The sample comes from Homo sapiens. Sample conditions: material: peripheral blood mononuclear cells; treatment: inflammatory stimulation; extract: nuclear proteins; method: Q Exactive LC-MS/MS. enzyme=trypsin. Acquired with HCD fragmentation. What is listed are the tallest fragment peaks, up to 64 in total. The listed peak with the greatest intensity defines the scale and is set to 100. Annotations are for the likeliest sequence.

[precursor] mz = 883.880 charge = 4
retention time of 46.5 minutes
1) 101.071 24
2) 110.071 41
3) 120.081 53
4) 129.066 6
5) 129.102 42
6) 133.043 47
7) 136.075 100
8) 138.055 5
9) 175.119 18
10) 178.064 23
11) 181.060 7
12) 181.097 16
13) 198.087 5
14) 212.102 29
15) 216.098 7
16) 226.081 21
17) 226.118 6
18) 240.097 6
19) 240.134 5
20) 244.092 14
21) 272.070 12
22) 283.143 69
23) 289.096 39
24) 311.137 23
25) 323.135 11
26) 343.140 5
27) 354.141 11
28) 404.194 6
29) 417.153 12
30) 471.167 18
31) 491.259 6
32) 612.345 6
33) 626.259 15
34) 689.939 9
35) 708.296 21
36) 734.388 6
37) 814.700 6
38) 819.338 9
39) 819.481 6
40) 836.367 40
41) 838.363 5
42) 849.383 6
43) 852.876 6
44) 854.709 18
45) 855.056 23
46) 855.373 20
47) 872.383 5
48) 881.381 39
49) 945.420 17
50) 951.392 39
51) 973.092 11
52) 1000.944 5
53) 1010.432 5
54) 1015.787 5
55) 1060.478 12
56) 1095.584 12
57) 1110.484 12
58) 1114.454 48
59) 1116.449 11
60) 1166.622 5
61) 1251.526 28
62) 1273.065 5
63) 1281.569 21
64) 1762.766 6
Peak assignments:
y(1) +R	175.119
y(4) +QTS	491.259
y(7) +QGC(+57.02)	836.367
y(8) +D	951.392
y(9) +Y	1114.454
y(10) +H	1251.526
y(10)²⁺	626.259
y(14)²⁺	852.876
y(15)²⁺ +G	881.381
y(16)²⁺ +K	945.420
y(22)²⁺	1281.569
y(22)³⁺	854.709
b(2) +FY	311.137
b(3) +C(+57.02)	471.167
y(7)-NH3	819.338
y(15)-H2O²⁺	872.383
y(17)-NH3²⁺	1000.944
y(22)-NH3²⁺	1273.065
a(2)	283.143
PN internal	212.102
QN(+0.98)-CO internal	216.098
QN(+0.98) internal	244.092
C(+57.02)Q internal	289.096
PNM internal	343.140
C(+57.02)QQ internal	417.153
Imm-Q	101.071
Imm-H	110.071
Imm-F	120.081
Imm-C(cam)	133.043
Imm-Y	136.075
Putative peptide: FYC(+57.02)QQN(+0.98)EPNMTTQKGPENLHYDQGC(+57.02)QTSR
Est. probability: 35%
Runners-up: FYC(+57.02)QQ(+0.98)NEPNMTTQKGPENLHYDQGC(+57.02)QTSR (confidence 20%); FYC(+57.02)Q(+0.98)QNEPNMTTQKGPENLHYDQGC(+57.02)QTSR (confidence 20%); FYC(+57.02)QQNEPNMTTQ(+0.98)KGPENLHYDQGC(+57.02)QTSR (confidence 10%)
Same sequence; the site is what is uncertain.
From protein: Zinc finger MYM-type protein 2 (ZMYM2, Q9UBW7)
Observed mass: 3531.491 Da